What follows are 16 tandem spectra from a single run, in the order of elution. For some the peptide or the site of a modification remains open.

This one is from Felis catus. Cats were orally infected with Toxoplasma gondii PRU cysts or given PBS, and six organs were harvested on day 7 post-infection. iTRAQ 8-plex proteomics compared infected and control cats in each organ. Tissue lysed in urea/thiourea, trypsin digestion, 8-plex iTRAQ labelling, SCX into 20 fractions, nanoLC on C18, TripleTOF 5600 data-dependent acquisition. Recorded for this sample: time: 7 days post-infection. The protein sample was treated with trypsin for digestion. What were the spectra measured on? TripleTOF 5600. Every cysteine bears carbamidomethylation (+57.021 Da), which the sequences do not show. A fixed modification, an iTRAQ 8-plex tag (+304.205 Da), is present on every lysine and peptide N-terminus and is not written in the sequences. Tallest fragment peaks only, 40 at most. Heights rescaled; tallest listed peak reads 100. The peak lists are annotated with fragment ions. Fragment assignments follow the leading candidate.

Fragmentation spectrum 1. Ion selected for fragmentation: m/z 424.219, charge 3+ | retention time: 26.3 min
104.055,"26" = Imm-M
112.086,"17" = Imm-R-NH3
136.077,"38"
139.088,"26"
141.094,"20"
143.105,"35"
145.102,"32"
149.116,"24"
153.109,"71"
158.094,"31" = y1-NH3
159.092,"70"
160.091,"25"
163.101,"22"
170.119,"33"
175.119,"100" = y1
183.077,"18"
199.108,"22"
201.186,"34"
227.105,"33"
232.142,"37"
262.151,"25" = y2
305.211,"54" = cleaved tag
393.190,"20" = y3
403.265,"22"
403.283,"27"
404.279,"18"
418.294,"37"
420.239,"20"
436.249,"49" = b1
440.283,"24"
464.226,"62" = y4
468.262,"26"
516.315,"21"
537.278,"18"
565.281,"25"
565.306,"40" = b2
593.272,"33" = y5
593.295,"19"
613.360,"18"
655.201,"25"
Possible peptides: {"MELEAMSR": "99%"}
Molecular formula: C45[13C]7H91N14[15N]O17S2
Monoisotopic mass: 1269.6364 Da
Backbone bonds with an ion: 7 of 7
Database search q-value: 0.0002

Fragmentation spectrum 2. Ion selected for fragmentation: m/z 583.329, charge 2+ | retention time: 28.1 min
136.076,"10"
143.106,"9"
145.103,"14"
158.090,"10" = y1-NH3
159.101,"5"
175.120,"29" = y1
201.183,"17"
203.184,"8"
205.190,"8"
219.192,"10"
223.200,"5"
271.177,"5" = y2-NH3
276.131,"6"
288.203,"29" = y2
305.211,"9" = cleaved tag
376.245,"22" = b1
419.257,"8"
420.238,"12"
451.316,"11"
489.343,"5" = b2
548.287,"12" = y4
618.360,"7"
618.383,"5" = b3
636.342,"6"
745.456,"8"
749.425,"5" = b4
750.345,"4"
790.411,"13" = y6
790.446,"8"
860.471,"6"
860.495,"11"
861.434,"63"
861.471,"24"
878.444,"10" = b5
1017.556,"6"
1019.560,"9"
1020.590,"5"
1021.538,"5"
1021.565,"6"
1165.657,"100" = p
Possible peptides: {"AIEMELR": "99%"}
Molecular formula: C43[13C]7H88N13[15N]O15S
Monoisotopic mass: 1164.6479 Da
Backbone bonds with an ion: 6 of 6
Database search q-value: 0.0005
Protein match: Dynactin subunit 1 (DCTN1, A0ABI7YC85)

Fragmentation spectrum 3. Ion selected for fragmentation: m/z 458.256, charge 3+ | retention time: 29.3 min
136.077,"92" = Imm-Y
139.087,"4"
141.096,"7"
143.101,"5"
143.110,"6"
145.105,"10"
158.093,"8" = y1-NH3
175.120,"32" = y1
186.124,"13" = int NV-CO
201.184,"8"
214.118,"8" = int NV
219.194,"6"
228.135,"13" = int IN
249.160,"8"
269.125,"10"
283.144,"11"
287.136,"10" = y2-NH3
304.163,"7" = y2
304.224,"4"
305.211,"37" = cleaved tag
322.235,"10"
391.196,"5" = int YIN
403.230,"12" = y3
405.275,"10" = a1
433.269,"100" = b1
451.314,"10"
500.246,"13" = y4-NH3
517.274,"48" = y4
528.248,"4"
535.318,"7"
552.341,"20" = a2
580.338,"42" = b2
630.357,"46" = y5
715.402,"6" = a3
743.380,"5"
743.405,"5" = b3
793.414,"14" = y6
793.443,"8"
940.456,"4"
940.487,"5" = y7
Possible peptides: {"QFYINVER": "99%"}
Molecular formula: C56[13C]7H97N16[15N]O17
Monoisotopic mass: 1371.7454 Da
Backbone bonds with an ion: 7 of 7
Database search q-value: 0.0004

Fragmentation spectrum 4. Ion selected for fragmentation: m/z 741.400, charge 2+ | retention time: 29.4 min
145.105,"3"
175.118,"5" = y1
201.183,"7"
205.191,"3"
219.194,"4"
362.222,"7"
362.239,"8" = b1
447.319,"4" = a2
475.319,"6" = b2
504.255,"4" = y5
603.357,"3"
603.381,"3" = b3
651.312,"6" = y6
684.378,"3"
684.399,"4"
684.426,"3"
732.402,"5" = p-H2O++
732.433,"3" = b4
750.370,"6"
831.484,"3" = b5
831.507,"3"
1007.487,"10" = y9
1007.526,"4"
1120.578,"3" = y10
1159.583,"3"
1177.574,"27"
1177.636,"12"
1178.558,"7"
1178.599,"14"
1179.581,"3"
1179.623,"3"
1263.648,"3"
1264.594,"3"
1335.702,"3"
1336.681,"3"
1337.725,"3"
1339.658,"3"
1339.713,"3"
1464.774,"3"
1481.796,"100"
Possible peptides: {"GIQEVFGANSR": "99%"}
Molecular formula: C57[13C]7H104N19[15N]O20
Monoisotopic mass: 1480.7941 Da
Backbone bonds with an ion: 7 of 10
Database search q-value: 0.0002
Protein match: AIG1-type G domain-containing protein (GIMAP8, A0ABI8AA40)

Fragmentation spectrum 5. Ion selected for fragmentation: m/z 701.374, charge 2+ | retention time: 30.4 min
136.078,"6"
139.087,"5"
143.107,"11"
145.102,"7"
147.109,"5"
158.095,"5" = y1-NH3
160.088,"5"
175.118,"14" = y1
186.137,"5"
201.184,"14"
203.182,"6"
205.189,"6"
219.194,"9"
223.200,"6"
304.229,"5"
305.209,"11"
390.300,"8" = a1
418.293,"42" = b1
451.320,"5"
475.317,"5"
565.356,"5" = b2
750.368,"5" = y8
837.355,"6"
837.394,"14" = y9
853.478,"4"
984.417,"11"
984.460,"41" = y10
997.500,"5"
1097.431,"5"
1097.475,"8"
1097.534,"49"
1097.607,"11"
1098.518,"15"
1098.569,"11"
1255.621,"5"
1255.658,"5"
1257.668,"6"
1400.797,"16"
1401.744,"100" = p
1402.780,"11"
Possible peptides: {"LFSGASMAASR": "90%"}
Molecular formula: C53[13C]7H100N17[15N]O18S
Monoisotopic mass: 1400.7389 Da
Backbone bonds with an ion: 4 of 10
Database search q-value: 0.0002
Protein match: Large ribosomal subunit protein bL12 oligomerization domain-containing protein (MRPL12, A0ABI7ZN58)

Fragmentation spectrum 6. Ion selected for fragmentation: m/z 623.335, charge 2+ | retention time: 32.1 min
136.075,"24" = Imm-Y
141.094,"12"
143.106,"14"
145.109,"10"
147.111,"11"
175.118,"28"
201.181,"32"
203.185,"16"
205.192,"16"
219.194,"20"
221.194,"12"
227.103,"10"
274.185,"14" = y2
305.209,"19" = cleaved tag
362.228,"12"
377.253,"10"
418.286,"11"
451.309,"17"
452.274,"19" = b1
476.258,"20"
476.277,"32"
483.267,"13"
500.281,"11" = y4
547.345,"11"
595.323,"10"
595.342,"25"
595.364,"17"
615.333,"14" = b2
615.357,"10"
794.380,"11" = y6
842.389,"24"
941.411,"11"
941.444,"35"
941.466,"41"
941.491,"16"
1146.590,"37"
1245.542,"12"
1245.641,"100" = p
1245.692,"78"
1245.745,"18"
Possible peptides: {"FYMPERV": "90%"}
Molecular formula: C51[13C]7H88N13[15N]O14S
Monoisotopic mass: 1244.6530 Da
Backbone bonds with an ion: 4 of 6
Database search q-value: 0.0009
Protein match: Large ribosomal subunit protein uL16m (MRPL16, A0ABI8AQ77)

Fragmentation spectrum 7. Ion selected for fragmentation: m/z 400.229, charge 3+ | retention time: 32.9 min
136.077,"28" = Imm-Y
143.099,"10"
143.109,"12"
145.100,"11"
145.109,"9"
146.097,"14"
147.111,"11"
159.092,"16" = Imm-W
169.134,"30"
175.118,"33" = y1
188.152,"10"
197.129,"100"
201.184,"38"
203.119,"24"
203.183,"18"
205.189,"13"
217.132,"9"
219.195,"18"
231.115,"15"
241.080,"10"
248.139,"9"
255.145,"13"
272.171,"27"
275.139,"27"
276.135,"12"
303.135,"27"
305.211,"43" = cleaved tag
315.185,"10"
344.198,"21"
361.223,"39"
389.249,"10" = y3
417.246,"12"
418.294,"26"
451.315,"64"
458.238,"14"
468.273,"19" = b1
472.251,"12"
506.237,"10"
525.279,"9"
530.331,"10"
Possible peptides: {"YGVWTIR": "75%"}

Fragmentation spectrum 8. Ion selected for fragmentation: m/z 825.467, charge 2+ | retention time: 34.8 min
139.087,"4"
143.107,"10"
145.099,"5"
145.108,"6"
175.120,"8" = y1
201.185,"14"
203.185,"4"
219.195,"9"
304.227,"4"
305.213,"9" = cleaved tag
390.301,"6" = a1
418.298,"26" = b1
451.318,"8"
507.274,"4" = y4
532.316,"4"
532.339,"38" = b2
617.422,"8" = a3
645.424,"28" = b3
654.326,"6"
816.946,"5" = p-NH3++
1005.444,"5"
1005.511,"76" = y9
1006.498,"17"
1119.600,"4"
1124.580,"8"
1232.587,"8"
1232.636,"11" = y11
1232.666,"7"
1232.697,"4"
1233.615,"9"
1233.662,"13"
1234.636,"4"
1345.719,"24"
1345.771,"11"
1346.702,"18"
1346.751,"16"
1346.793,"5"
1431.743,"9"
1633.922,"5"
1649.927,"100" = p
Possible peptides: {"LNIPSTNVFANR": "90%"}
Molecular formula: C66[13C]7H120N21[15N]O21
Monoisotopic mass: 1648.9204 Da
Backbone bonds with an ion: 5 of 11
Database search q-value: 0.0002
Protein match: Phosphoserine phosphatase (PSPH, A0ABI7XMX9)

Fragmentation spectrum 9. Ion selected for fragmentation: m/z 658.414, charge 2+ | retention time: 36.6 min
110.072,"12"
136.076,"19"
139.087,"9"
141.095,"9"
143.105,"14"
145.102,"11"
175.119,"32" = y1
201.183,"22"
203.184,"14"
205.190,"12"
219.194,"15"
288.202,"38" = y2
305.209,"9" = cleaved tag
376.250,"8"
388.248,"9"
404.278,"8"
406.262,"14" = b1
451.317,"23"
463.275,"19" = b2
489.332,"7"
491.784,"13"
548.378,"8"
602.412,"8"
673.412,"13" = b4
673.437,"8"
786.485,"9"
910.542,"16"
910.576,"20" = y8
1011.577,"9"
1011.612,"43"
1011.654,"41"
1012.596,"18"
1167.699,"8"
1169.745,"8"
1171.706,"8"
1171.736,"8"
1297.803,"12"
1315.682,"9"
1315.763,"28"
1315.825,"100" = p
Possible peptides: {"TGPLLIELR": "99%"}
Molecular formula: C53[13C]7H106N15[15N]O16
Monoisotopic mass: 1314.8178 Da
Backbone bonds with an ion: 5 of 8
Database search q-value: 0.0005
Protein match: Calpain catalytic domain-containing protein (CAPN7, A0ABI7ZUK8)

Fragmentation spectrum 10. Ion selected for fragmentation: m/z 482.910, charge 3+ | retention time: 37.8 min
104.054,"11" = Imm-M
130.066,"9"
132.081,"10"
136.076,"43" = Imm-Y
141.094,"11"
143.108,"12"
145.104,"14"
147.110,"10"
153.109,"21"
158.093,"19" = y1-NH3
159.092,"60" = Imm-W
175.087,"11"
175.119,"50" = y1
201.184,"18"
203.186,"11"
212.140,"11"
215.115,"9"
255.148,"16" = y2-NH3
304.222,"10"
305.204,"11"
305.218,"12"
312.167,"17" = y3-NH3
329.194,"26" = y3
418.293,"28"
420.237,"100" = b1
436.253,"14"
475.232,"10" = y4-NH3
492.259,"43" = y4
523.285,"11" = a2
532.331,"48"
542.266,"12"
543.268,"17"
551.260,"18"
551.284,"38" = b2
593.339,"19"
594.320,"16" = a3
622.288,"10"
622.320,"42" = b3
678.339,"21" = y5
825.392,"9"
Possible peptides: {"DMAFWYGPR": "99%"}
Molecular formula: C61[13C]7H95N16[15N]O16S
Monoisotopic mass: 1445.7069 Da
Backbone bonds with an ion: 7 of 8
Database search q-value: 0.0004
Protein match: Heme oxygenase (HMOX1, A0ABI7Z282)

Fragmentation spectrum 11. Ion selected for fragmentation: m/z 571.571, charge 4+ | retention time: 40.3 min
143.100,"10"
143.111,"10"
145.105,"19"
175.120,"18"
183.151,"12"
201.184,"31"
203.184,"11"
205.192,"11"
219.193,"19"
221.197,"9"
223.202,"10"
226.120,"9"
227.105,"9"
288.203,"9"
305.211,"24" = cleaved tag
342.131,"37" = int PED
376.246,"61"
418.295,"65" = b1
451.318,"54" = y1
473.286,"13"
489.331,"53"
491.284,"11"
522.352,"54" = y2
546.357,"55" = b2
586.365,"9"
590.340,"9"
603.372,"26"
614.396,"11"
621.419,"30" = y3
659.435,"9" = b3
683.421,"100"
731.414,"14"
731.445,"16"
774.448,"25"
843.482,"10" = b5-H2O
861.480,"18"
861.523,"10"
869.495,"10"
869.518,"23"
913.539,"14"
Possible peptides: {"LQLDSPEDAEFIVAK": "90%"}
Molecular formula: C89[13C]14H167N23[15N]2O32
Monoisotopic mass: 2282.2619 Da
Backbone bonds with an ion: 6 of 14
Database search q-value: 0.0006
Protein match: PCI domain-containing protein (PSMD3, A0ABI7ZCA6)

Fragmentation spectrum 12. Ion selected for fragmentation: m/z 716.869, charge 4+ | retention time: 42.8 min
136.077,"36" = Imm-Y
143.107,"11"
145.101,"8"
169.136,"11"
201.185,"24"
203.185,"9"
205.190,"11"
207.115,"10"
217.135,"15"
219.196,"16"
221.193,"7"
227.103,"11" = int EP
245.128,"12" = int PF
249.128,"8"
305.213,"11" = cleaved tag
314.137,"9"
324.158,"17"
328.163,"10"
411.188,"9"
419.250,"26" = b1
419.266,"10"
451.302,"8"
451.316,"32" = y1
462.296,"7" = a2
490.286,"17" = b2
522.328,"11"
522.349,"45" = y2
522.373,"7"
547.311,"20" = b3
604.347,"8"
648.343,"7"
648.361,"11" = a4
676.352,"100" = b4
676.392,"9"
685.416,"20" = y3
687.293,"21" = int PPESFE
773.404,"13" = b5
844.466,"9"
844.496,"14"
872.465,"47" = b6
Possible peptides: {"NAGEPVPFTEPPESFEFYAK": "90%"}
Molecular formula: C120[13C]14H194N28[15N]2O39
Monoisotopic mass: 2863.4530 Da
Backbone bonds with an ion: 9 of 19
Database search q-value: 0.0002
Protein match: PROP1-like PPR domain-containing protein (LRPPRC, A0ABI7XU63)

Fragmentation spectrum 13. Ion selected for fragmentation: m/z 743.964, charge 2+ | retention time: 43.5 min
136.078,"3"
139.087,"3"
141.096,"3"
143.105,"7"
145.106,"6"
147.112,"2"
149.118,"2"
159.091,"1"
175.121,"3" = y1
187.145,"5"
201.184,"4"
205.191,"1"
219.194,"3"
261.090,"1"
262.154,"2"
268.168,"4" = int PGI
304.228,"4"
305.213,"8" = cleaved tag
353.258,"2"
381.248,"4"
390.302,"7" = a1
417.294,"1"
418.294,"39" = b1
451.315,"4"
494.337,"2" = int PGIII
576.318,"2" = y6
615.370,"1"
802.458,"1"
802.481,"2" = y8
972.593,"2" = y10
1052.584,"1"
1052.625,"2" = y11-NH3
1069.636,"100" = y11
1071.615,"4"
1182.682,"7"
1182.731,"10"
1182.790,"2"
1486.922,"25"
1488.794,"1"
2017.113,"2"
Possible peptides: {"IPGIIISASGVR": "90%"}
Molecular formula: C60[13C]7H119N18[15N]O18
Monoisotopic mass: 1485.9186 Da
Backbone bonds with an ion: 5 of 11
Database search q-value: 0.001
Protein match: DNA replication licensing factor MCM5 (MCM5, A0ABI7Z3R0)

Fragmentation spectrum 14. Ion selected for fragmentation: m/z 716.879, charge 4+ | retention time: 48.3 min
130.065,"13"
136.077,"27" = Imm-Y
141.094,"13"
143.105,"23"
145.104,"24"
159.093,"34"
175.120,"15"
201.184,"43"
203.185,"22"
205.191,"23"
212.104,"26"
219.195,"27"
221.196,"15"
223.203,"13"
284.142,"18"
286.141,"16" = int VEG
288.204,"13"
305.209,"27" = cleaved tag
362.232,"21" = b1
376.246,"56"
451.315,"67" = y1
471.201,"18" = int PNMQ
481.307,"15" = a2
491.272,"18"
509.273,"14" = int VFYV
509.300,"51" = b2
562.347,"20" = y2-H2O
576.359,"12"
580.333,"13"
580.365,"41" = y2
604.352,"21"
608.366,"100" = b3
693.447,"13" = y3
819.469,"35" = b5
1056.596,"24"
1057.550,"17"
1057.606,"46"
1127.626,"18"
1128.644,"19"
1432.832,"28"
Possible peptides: {"GFVPNMQVEGVFYVNDALEK": "90%"}
Molecular formula: C117[13C]14H202N30[15N]2O37S
Monoisotopic mass: 2863.5040 Da
Backbone bonds with an ion: 7 of 19
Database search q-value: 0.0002
Protein match: RNA-splicing ligase RtcB homolog (RTCB, A0ABI7ZBM5)

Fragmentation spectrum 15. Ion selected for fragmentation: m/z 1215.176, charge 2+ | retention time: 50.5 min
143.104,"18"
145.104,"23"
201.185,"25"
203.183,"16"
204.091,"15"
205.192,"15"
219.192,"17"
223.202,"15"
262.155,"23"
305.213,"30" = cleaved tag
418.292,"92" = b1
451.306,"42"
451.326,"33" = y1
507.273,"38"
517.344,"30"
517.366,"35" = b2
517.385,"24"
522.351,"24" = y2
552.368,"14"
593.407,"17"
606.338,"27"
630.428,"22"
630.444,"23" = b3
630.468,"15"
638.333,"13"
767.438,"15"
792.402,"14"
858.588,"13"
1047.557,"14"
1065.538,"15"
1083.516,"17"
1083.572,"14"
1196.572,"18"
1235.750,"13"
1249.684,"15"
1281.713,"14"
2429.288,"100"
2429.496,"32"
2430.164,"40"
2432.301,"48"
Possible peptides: {"LVILDNYDLASEWAAK": "90%"}
Molecular formula: C98[13C]14H177N25[15N]2O32
Monoisotopic mass: 2428.3463 Da
Backbone bonds with an ion: 5 of 15
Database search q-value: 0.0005
Protein match: Glucosamine-6-phosphate isomerase (GNPDA2, A0ABI7XUD9)

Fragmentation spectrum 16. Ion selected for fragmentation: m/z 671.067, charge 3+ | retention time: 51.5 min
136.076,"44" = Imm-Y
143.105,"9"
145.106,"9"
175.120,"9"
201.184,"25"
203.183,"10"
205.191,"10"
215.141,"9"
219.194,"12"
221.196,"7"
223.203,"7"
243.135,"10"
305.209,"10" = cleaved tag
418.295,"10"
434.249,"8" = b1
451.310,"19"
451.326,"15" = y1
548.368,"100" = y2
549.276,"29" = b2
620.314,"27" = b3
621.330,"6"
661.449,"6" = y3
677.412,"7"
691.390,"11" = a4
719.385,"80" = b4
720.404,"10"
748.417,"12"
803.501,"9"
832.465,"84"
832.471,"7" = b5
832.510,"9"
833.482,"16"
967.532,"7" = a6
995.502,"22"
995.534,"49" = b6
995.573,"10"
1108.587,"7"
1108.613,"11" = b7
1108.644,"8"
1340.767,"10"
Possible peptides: {"EDAVLYLLEIPK": "99%"}
Molecular formula: C80[13C]14H155N19[15N]2O26
Monoisotopic mass: 2010.1863 Da
Backbone bonds with an ion: 10 of 11
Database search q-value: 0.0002
Protein match: Tight junction protein 2 (TJP2, A0ABI7ZKL8)